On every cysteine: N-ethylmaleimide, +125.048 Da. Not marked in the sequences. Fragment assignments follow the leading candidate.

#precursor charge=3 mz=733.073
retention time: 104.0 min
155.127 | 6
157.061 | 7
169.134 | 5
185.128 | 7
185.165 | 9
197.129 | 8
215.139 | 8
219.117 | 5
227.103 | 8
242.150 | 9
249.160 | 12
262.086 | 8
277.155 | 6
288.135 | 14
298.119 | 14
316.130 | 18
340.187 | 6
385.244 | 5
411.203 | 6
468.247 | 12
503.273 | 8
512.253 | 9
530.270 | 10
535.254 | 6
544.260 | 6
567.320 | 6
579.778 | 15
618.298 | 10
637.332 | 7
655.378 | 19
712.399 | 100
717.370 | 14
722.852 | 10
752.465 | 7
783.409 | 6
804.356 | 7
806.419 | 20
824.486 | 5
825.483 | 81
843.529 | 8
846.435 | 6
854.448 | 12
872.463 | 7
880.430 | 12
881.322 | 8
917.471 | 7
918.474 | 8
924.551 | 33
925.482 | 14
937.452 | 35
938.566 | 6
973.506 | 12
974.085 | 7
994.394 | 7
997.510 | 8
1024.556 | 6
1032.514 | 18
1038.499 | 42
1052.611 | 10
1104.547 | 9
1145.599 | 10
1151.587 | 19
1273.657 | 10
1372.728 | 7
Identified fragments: y1 +R[+10.0083] at 185.128, y3 +VT at 385.244, y6 +GNV at 655.378, y7 +G at 712.399, y8 +I at 825.483, y9 +V at 924.551, y10 +Q at 1052.611, b2 +YI at 277.155, b6 at 806.419, b8 +PE at 1032.514, b9 +L at 1145.599, b10 +Q at 1273.657, b10(2+) at 637.332, b11 +V at 1372.728, a2 at 249.160, int PE at 227.103, int LQ at 242.150, int PEL at 340.187, int PELQ at 468.247, int K[+8.0142]ETY at 530.270
Likeliest peptide: YIK[+8.0142]ETYPELQVIGGNVVTR[+10.0083] [firm]
Modified residues: a heavy SILAC label on K3 and a heavy SILAC label on R19
Theoretical neutral mass: 2196.1909 Da
Explained intensity: 46%
Backbone bonds with an ion: 10 of 18
Organism: Drosophila melanogaster
Neutral mass: 2196.197 Da
Residues whose order the peaks leave open: Y1-I2, K3-Y6, P7-E8, G14-V16, V17-T18

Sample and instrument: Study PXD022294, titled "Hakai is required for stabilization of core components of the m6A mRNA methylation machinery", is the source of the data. The sample derives from Drosophila melanogaster. Sample details: strain: S2R+; material: cells; silac mix: Hakai knockdown (heavy) vs lacZ control knockdown (light), forward. Digest: trypsin. How were the spectra acquired? On Q Exactive Plus, using HCD.